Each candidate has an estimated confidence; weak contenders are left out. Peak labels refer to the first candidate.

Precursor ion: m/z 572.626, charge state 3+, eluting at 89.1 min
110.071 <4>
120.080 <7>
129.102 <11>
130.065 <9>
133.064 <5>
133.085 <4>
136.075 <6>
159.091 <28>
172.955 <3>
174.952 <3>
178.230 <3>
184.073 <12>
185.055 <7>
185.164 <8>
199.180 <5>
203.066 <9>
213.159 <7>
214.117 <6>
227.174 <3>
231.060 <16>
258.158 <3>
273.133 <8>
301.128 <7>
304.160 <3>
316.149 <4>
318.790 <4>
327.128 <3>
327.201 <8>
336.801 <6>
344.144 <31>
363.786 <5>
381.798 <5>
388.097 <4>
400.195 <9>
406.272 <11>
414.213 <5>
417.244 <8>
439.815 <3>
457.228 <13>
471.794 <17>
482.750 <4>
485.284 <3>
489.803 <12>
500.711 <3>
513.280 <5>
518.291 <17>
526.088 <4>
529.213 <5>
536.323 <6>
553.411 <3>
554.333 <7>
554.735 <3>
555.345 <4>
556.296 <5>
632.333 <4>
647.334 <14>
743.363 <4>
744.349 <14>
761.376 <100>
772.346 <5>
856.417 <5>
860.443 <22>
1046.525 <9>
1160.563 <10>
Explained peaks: 159.091 -> immonium W, 185.164 -> internal IV-CO, 199.180 -> internal II-CO, 203.066 -> a2, 213.159 -> internal IV, 214.117 -> internal VN, 227.174 -> internal II, 231.060 -> b2, 273.133 -> internal NW-CO, 301.128 -> internal NW, 304.160 -> y2, 316.149 -> a3, 327.201 -> internal IVN, 344.144 -> b3, 400.195 -> internal VNW, 417.244 -> y3, 457.228 -> b4, 513.280 -> internal IVNW, 518.291 -> y4, 556.296 -> b5, 647.334 -> y5, 743.363 -> y6-H2O, 744.349 -> y6-NH3, 761.376 -> y6, 856.417 -> b7, 860.443 -> y7, 1046.525 -> y8, 1160.563 -> y9
Sequence: DDIIVNWVNETLRE
Certainty: confident, 99%
Mods: none | Molecular formula: C75H118N20O26 | Theoretical neutral mass: 1714.8526 Da | Intensity explained: 65%

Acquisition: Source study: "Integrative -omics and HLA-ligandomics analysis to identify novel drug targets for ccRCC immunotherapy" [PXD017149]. The sample under study is from Homo sapiens. Experimental condition: material: tumor tissue; clinical group: clear cell renal cell carcinoma; extract: HLA class II peptides (Tü39 and L243 immunoprecipitation). The workflow contained no protease digestion step. These are HCD spectra acquired on LTQ Orbitrap.